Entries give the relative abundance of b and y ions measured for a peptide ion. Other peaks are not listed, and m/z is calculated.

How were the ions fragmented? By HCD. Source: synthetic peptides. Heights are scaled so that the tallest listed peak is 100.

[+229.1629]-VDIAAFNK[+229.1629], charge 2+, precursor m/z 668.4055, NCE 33
```text
329.239 (53) b1
376.276 (18) y1
444.266 (100) b2
490.319 (21) y2
557.350 (33) b3
628.387 (40) b4
637.387 (37) y3
699.424 (29) b5
708.424 (31) y4
779.461 (44) y5
846.492 (16) b6
892.545 (59) y6
960.535 (12) b7
1007.572 (50) y7
```

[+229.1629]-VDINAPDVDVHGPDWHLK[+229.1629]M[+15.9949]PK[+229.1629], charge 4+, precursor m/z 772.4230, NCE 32
```text
329.239 (15) b1
376.276 (13) y1
444.266 (56) b2
473.328 (40) y2
489.315 (5) y4++
545.857 (4) y5++
557.350 (31) b3
561.653 (7) y10+++
607.340 (13) y11+++
614.386 (6) y6++
620.364 (5) y3
640.362 (3) y12+++
671.393 (71) b4
678.705 (1) y13+++
702.870 (9) b11++
707.426 (12) y7++
711.727 (2) y14+++
731.380 (11) b12++
742.430 (100) b5
764.939 (3) y8++
813.466 (13) y9++
823.109 (3) b18+++
837.420 (9) b14++
839.482 (2) b6
841.976 (30) y10++
910.506 (13) y11++
930.460 (2) b15++
954.509 (50) b7
960.040 (2) y12++
977.622 (2) y4
998.989 (3) b16++
1017.553 (4) y13++
1053.578 (8) b8
1168.605 (82) b9
1173.127 (2) y16++
1267.673 (31) b10
```

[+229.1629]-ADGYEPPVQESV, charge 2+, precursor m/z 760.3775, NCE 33
```text
118.086 (3) y1
205.118 (7) y2
301.207 (2) b1
334.161 (2) y3
416.234 (7) b2
462.219 (3) y4
473.256 (3) b3
636.319 (14) b4
755.393 (21) y7
765.362 (100) b5
862.414 (9) b6
959.467 (2) b7
1058.536 (18) b8
1186.594 (4) b9
1315.637 (1) b10
```

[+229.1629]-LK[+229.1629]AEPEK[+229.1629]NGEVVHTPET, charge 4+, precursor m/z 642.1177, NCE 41
```text
120.066 (4) y1
249.108 (4) y2
343.254 (10) b1
346.161 (29) y3
350.760 (4) b2++
386.278 (4) b3++
447.209 (5) y4
450.800 (29) b4++
495.320 (3) b7+++
499.326 (1) b5++
533.334 (4) b8+++
552.341 (10) b9+++
563.847 (3) b6++
595.356 (100) b10+++
628.378 (62) b11+++
661.401 (28) b12+++
700.512 (2) b2
707.087 (2) b13+++
742.476 (3) b7++
771.549 (2) b3
799.498 (3) b8++
828.008 (3) b9++
892.530 (32) b10++
900.592 (6) b4
942.064 (17) b11++
991.598 (10) b12++
1126.687 (1) b6
```

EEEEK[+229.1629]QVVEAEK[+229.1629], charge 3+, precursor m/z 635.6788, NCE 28
```text
259.092 (18) b2
353.203 (1) y4++
376.276 (27) y1
388.135 (5) b3
402.737 (5) y5++
437.721 (10) b5++
501.751 (32) b6++
505.318 (39) y2
517.178 (1) b4
551.285 (51) b7++
576.355 (65) y3
600.819 (15) b8++
665.340 (5) b9++
694.929 (10) y8++
700.859 (2) b10++
705.398 (100) y4
759.451 (6) y9++
804.466 (94) y5
823.972 (7) y10++
874.436 (10) b5
903.535 (13) y6
1002.494 (8) b6
1031.593 (2) y7
1101.562 (6) b7
1200.631 (2) b8
```

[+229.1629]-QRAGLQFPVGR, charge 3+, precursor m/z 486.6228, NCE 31
```text
120.081 (21) immonium F
175.119 (54) y1
214.634 (16) y4++
232.140 (6) y2
257.669 (10) b2++
321.698 (6) b4++
331.209 (6) y3
378.240 (5) b5++
428.262 (100) y4
442.269 (48) b6++
515.803 (73) b7++
564.330 (23) b8++
575.330 (47) y5
613.864 (30) b9++
642.388 (49) b4
703.389 (22) y6
755.473 (5) b5
816.473 (11) y7
873.494 (9) y8
883.531 (16) b6
944.531 (14) y9
1030.599 (7) b7
```

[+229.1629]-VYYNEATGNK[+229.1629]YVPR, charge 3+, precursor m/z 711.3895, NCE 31
```text
175.119 (32) y1
186.124 (4) y3++
272.172 (76) y2
329.239 (93) b1
371.240 (15) y3
446.284 (11) y5++
492.302 (45) b2
503.306 (7) y6++
531.817 (25) y7++
534.303 (14) y4
582.340 (23) y8++
617.859 (100) y9++
655.365 (30) b3
682.380 (19) y10++
739.402 (34) y11++
769.408 (29) b4
799.933 (33) b10++
820.933 (44) y12++
881.464 (38) b11++
898.451 (38) b5
902.465 (93) y13++
930.998 (38) b12++
969.488 (9) b6
979.525 (19) b13++
1062.626 (7) y7
1070.536 (4) b7
```